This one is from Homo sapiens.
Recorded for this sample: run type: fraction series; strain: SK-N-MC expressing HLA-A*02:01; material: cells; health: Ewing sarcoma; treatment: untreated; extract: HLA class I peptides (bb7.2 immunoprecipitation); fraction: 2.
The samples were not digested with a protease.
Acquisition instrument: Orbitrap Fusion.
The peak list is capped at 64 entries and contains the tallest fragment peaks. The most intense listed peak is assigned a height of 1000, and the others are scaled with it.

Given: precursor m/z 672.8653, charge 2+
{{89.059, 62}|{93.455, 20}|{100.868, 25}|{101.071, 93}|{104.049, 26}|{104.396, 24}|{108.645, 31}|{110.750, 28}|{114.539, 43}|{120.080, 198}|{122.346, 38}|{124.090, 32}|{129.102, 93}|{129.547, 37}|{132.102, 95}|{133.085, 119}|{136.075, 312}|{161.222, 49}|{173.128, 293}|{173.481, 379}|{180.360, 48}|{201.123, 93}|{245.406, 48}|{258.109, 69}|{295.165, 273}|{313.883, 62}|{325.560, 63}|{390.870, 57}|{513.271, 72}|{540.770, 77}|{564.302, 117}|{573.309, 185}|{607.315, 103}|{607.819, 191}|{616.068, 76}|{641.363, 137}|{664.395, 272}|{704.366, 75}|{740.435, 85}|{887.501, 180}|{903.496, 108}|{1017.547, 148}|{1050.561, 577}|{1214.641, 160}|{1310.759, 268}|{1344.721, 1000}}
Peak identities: y1 +L at 132.102; y2 +Y at 295.165; y4 +AF at 513.271; y5 +K at 641.363; y6 +V at 740.435; y7 +F at 887.501; b2 +SL at 201.123; b6 at 704.366; b8 +KA at 903.496; b9 +F at 1050.561; b10++ +Y at 607.315; a2 at 173.128; precursor at 1344.721; int(QE) at 258.109; immonium Q at 101.071; immonium F at 120.080; immonium Y at 136.075
Best hit: SLQEFVKAFYL (99%)
Modifications: none
Precursor mass error: +2.6 ppm
Intensity explained: 58%
Backbone bonds with an ion: 8 of 10
Protein: 26S proteasome non-ATPase regulatory subunit 7 (PSMD7, P51665)
Location: 241-251
Neutral mass: 1343.716 Da
Order not shown by the fragments: S1-L2, Q3-E4